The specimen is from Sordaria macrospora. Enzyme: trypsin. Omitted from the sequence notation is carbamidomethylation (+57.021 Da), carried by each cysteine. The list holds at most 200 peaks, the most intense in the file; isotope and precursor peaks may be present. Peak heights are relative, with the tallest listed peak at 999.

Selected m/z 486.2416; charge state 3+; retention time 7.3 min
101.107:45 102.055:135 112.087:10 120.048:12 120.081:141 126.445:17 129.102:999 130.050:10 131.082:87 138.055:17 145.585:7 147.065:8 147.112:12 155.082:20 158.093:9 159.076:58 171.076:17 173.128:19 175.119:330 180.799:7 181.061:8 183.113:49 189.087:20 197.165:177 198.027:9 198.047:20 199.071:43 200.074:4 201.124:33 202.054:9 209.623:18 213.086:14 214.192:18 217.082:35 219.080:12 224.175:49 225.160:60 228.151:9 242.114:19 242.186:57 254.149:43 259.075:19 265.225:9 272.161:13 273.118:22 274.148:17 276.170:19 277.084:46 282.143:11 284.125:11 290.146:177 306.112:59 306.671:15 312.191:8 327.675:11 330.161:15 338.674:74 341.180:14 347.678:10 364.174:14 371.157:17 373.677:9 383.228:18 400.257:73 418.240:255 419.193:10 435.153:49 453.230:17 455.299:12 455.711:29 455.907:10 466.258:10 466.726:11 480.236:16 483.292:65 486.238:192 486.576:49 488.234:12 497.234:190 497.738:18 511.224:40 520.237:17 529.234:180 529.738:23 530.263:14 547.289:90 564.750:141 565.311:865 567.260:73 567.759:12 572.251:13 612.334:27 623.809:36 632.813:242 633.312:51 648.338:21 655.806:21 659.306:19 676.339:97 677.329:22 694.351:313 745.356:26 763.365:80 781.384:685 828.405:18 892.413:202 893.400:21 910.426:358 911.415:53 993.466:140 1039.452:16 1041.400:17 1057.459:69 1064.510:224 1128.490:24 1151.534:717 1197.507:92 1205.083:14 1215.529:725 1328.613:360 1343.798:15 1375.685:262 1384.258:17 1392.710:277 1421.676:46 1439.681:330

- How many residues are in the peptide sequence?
  Its length is 12 residues.

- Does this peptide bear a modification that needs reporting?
  Yes, report oxidation on M5.

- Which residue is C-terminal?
  Arginine, written R.

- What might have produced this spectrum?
  KLSAM[+15.9949]ESEFKDR (99%)

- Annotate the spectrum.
  a1 at 101.11, immonium E at 102.06, immonium R-NH3 at 112.09, immonium F at 120.08, SA-CO internal at 131.08, y1-NH3 at 158.09, SA internal at 159.08, LS-CO internal at 173.13, y1 at 175.12, LS-H2O internal at 183.11, ES-CO internal at 189.09, ES-H2O internal at 199.07, ES-H2O internal 13C at 200.07, LS internal at 201.12, y3²⁺ at 209.62, a2 at 214.19, ES internal at 217.08, AM[+15.9949] internal at 219.08, b2-H2O at 224.18, b2-NH3 at 225.16, b2 at 242.19, LSA-H2O internal at 254.15, M[+15.9949]E-H2O internal at 259.08, LSA internal at 272.16, y2-NH3 at 273.12, b5²⁺ at 274.15, FK internal at 276.17, M[+15.9949]E internal at 277.08, y2 at 290.15, SAM[+15.9949] internal at 306.11, b3-NH3 at 312.19, y5²⁺ at 347.68, b4-NH3 at 383.23, b4 at 400.26, y3 at 418.24, LSAM[+15.9949] internal at 419.19, SAM[+15.9949]E internal at 435.15, y7²⁺ at 455.71, precursor-H2O³⁺ at 480.24, b5-CH4SO at 483.29, precursor³⁺ at 486.24, precursor³⁺ 13C at 486.58, y8-CH4SO²⁺ at 497.23, y8-CH4SO²⁺ 13C at 497.74, b9²⁺ at 520.24, y8²⁺ at 529.23, y8²⁺ 13C at 529.74, b5-NH3 at 530.26, b5 at 547.29, y9²⁺ at 564.75, y4 at 565.31, b6-CH4SO at 612.33, a6 at 648.34, y11-H2O²⁺ at 655.81, b6-NH3 at 659.31, b6 at 676.34, y5-NH3 at 677.33, y5 at 694.35, b7-H2O at 745.36, b7 at 763.37, y6 at 781.38, b8-CH4SO at 828.41, b8 at 892.41, y7-NH3 at 893.40, y7 at 910.43, y8-CH4SO at 993.47, y8-H2O at 1039.45, y8 at 1057.46, y9 at 1128.49, y10-CH4SO at 1151.53, y10-H2O at 1197.51, y10 at 1215.53, y11 at 1328.61

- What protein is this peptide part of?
  Amidophosphoribosyltransferase (SMACR_04380, A0A8S8ZJQ4), residues 360 to 371.

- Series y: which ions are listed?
  y1, y2, y3, y4, y5, y6, y7, y8, y9, y10 and y11.

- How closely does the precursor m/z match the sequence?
  With a calculated m/z of 486.2415, the error comes to +0.1 ppm.